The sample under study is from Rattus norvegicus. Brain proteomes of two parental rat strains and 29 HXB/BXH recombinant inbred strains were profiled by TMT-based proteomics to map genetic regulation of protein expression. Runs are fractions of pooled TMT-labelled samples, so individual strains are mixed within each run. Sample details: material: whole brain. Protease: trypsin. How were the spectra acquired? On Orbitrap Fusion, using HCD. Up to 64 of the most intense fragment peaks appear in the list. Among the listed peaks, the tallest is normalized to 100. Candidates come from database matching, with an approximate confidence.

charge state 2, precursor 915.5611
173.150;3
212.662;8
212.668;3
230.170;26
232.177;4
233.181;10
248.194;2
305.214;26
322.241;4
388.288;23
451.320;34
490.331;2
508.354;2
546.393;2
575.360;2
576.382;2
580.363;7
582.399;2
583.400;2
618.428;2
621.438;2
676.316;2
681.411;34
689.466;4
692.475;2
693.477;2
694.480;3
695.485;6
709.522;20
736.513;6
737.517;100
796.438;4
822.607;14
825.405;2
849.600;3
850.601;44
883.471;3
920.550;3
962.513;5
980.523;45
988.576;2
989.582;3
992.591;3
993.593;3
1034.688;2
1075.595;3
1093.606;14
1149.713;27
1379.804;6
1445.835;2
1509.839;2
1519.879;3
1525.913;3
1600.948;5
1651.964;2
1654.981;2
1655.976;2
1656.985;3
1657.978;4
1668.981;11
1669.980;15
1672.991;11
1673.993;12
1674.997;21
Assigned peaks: 305.214: cleaved tag, 451.320: y1, 575.360: b5++, 580.363: y2, 681.411: y3, 709.522: a1, 737.517: b1, 796.438: y4, 822.607: a2, 850.601: b2, 883.471: y5, 962.513: y6-H2O, 980.523: y6, 1034.688: b4, 1075.595: y7-H2O, 1093.606: y7, 1149.713: b5, 1379.804: b7
Leading candidate: (+304.21)-K(+304.21)LPSDTEK(+304.21) (99%)
Modifications: a TMTpro tag on the N-terminus, a TMTpro tag on K1 and a TMTpro tag on K8 | Chemical formula: C63[13C]21H143N13[15N]6O24 | Mass error: -0.2 ppm | Intensity explained: 62% | Backbone bonds with an ion: 7 of 7 | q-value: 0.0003 | Order not shown by the fragments: none